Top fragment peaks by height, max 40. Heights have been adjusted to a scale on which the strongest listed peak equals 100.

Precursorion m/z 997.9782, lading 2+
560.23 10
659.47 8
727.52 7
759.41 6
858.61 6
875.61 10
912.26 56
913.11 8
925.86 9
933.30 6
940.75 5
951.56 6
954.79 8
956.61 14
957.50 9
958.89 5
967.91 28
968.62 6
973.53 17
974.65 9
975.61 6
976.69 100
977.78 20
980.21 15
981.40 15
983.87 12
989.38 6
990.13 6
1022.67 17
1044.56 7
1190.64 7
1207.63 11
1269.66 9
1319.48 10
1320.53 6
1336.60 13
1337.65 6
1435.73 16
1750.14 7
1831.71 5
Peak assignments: y5+ = 560.23; y6+ +V = 659.47; y8+ +YE = 951.56; y9+ +A = 1022.67; y16++ = 912.26; b6+ = 727.52; b7+ +M = 858.61; b8+ +D = 973.53; b9+ +A = 1044.56; b10+ +Y = 1207.63; b11+ +E = 1336.60; b12+ +V = 1435.73; b15++ +GQE = 875.61; b8-NH3+ = 956.61; b10-NH3+ = 1190.64; b11-NH3+ = 1319.48; b16-NH3+ = 1831.71; b8-NH3+ 13C = 957.50; b8+ 13C = 974.65; b11-NH3+ 13C = 1320.53; b11+ 13C = 1337.65
Best candidate: (+43.01)-ELRGVEMDAYEVGQEVK (0.80); else something else (0.20)

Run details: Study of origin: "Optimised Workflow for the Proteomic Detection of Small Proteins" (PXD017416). Species: Bacillus subtilis subsp. subtilis str. 168. Digestion: trypsin. Fragmentation method: CID. Fragments were measured at unit resolution, so match them within 0.5 m/z.